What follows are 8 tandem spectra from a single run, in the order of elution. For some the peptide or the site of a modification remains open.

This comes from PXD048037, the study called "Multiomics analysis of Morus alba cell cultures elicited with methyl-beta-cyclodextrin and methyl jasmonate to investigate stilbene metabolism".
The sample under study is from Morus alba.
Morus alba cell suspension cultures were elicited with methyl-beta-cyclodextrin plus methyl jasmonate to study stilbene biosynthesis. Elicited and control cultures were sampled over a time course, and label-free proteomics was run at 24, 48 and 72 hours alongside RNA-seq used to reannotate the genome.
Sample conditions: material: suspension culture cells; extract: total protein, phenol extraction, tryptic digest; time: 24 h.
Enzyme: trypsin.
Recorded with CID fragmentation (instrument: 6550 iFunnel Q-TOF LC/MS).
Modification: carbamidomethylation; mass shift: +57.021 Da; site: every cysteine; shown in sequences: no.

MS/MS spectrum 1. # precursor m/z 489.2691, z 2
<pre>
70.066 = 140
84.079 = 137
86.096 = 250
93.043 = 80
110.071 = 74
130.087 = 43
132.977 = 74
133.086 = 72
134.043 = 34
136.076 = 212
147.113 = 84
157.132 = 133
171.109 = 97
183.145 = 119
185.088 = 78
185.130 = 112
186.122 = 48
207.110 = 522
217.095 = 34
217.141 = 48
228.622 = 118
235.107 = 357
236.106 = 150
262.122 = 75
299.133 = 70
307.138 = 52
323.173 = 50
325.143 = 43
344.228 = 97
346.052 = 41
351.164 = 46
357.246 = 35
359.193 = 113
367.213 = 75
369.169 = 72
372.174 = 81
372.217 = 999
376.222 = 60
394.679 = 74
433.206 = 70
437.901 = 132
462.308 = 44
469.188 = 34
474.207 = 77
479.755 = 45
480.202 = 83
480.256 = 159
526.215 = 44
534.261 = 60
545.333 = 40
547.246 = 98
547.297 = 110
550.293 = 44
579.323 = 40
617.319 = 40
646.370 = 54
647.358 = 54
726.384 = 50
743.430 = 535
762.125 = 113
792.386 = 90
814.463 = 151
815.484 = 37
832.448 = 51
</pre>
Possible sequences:
#1 YAPTTSPLK: 0.99
Elemental formula: C45H72N10O14; Share of listed intensity explained: 52%; Bonds covered: 7 of 8; Order not fixed by the main ion series: P7-L8
Explained peaks:
147.11 y1
357.25 y3
545.33 y5
646.37 y6
743.43 y7
372.22 y7 2+
814.46 y8
235.11 b2
433.21 b4
534.26 b5
130.09 y1-NH3
217.10 b2-H2O
207.11 a2
480.26 precursor-H2O 2+
70.07 immonium P
86.10 immonium L/I
136.08 immonium Y

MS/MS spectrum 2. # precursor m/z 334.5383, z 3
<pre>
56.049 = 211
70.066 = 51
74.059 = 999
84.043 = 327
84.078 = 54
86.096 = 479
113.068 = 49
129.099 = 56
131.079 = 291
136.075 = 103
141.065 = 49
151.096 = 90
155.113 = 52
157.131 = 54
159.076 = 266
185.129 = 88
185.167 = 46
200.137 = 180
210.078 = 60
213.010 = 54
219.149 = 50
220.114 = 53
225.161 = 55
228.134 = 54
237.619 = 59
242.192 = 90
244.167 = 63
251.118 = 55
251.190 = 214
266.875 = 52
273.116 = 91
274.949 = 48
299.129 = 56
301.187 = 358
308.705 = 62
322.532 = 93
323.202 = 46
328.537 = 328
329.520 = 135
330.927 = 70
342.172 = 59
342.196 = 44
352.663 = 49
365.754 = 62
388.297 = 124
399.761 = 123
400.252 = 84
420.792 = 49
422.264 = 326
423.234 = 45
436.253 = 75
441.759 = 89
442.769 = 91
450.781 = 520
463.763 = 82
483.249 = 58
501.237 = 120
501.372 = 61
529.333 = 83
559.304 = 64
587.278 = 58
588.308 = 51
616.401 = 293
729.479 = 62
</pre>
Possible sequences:
#1 TGNLDLLKK: 0.99
Elemental formula: C44H80N12O14; Share of listed intensity explained: 55%; Bonds covered: 7 of 8; Order not fixed by the main ion series: L7-K8
Explained peaks:
74.06 y1 2+
388.30 y3
501.37 y4
251.19 y4 2+
616.40 y5
308.71 y5 2+
729.48 y6
422.26 y7 2+
450.78 y8 2+
159.08 b2
273.12 b3
501.24 b5
141.07 b2-H2O
131.08 a2
328.54 precursor-H2O 3+
200.14 int. NL-CO
228.13 int. NL
86.10 immonium L/I

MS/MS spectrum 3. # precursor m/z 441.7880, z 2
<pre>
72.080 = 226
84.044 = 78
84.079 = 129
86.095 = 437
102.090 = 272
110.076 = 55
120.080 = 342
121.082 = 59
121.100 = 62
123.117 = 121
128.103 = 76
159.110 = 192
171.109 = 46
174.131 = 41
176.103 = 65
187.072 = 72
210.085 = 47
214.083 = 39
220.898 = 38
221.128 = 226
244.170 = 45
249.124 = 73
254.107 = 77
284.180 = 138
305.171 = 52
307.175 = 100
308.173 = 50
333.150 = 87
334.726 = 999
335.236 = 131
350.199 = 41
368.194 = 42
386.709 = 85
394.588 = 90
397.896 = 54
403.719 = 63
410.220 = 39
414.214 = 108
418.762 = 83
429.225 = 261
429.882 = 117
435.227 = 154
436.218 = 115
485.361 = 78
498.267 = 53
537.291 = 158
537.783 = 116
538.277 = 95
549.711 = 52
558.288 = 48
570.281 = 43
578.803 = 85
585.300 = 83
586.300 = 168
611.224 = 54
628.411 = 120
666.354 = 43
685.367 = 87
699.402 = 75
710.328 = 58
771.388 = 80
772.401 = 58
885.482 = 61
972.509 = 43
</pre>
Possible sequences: unidentified

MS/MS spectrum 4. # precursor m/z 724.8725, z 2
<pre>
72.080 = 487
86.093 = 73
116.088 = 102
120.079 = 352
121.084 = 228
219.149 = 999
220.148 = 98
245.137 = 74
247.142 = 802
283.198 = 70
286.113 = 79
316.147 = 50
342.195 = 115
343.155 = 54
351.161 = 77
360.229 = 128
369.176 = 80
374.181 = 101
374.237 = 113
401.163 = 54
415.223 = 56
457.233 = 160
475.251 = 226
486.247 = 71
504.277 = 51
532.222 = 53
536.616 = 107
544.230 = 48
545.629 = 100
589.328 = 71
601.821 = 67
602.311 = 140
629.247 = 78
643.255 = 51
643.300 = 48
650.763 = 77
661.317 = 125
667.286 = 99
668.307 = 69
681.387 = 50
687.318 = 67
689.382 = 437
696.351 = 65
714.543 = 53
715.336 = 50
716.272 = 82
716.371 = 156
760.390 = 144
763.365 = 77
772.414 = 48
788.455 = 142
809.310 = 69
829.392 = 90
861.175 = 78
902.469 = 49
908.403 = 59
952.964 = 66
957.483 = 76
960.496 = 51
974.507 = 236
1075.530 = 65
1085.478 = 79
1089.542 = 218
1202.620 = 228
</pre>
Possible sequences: unidentified

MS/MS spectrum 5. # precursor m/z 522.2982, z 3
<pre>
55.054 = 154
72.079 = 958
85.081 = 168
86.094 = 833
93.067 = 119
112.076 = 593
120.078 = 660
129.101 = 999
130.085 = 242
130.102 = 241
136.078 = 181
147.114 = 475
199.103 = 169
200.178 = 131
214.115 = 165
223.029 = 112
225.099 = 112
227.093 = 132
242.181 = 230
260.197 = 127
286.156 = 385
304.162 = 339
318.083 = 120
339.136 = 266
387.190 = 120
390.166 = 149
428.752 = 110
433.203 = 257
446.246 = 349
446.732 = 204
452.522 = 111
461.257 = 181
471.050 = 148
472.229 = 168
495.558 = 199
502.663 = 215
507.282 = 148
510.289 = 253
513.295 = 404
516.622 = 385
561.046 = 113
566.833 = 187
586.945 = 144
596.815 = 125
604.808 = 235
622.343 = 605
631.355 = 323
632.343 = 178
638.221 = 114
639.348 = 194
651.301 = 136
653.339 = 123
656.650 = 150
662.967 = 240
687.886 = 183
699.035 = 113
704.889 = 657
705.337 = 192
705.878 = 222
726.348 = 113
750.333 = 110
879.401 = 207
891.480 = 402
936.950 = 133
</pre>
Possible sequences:
#1 GLDFFKALGGGELLK: 0.30
Explained peaks:
147.11 y1
260.20 y2
566.83 y11 2+
433.20 b4
596.82 b12 2+
653.34 b13 2+
129.10 y1-H2O
130.09 y1-NH3
631.36 y12-H2O 2+
516.62 precursor-NH3 3+
86.09 immonium L/I
120.08 immonium F

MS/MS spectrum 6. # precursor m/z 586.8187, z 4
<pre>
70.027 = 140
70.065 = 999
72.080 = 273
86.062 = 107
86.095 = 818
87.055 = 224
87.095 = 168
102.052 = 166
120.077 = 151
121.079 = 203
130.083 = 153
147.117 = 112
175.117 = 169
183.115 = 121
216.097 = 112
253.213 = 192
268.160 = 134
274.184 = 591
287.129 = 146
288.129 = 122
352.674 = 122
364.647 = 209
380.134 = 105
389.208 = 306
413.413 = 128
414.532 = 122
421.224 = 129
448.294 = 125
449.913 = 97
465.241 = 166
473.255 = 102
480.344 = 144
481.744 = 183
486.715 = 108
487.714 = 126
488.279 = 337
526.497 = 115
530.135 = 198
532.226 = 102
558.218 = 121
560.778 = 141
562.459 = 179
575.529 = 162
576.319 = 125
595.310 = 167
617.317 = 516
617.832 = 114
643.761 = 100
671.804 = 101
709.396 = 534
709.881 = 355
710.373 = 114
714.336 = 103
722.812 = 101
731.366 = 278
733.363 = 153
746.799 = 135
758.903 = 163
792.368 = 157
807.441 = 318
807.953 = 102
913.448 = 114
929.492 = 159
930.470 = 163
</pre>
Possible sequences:
#1 IGTLFHQDAHLLAPVNEVDVR: 0.90
Elemental formula: C105H166N30O31; Share of listed intensity explained: 46%; Bonds covered: 8 of 20; Order not fixed by the main ion series: I1-H10, L11-A13, P14-V15
Explained peaks:
175.12 y1
274.18 y2
389.21 y3
488.28 y4
617.32 y5
731.37 y6
560.78 b10 2+
709.40 b13 2+
473.26 b13 3+
807.44 b15 2+
714.34 y6-NH3
70.07 immonium P
72.08 immonium V
86.10 immonium L/I
87.06 immonium N
120.08 immonium F

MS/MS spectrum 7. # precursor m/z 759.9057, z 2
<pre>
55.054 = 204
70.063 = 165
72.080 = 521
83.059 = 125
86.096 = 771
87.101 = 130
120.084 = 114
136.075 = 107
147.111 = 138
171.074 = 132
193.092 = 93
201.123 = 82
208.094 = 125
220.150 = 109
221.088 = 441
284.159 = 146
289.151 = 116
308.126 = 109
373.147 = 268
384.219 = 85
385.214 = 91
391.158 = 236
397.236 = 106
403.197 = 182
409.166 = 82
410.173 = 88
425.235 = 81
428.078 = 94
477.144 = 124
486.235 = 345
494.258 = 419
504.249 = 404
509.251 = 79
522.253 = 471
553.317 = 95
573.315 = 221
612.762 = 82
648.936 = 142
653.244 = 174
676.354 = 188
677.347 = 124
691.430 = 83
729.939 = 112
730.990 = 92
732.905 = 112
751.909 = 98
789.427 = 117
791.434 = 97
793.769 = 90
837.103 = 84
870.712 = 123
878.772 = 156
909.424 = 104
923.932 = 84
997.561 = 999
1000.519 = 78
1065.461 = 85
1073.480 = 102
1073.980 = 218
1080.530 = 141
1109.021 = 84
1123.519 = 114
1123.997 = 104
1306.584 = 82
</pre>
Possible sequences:
#1 GYSTIPVDILDTPK: 0.35
Explained peaks:
147.11 y1
573.32 y5
997.56 y9
221.09 b2
308.13 b3
409.17 b4
522.25 b5
391.16 b4-H2O
504.25 b5-H2O
193.09 a2
494.26 a5
425.24 int. IPVD
70.06 immonium P
72.08 immonium V
86.10 immonium L/I
136.08 immonium Y

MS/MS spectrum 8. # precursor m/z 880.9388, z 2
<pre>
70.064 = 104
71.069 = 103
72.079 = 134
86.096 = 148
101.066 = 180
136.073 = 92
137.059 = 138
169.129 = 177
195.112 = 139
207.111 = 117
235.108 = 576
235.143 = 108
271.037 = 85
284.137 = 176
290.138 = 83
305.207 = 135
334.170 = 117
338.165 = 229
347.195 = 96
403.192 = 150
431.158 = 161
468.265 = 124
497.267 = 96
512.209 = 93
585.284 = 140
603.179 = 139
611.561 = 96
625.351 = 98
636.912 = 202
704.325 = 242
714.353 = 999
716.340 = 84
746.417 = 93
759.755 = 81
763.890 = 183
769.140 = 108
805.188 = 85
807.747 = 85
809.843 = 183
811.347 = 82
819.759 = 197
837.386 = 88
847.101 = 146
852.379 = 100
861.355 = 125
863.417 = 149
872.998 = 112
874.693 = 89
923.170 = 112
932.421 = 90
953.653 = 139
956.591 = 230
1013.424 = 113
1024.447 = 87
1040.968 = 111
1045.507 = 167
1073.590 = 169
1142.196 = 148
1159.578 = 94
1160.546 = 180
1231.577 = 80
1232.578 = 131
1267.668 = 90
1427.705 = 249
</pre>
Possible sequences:
#1 AYVPVADILDGEEVDR: 0.90
Elemental formula: C77H121N19O28; Share of listed intensity explained: 34%; Bonds covered: 7 of 15; Order not fixed by the main ion series: A1-Y2, P4-V5, L9-D10, G11-R16
Explained peaks:
704.33 y6
932.42 y8
1045.51 y9
1160.55 y10
1231.58 y11
1427.71 y13
714.35 y13 2+
763.89 y14 2+
235.11 b2
207.11 a2
70.06 immonium P
72.08 immonium V
86.10 immonium L/I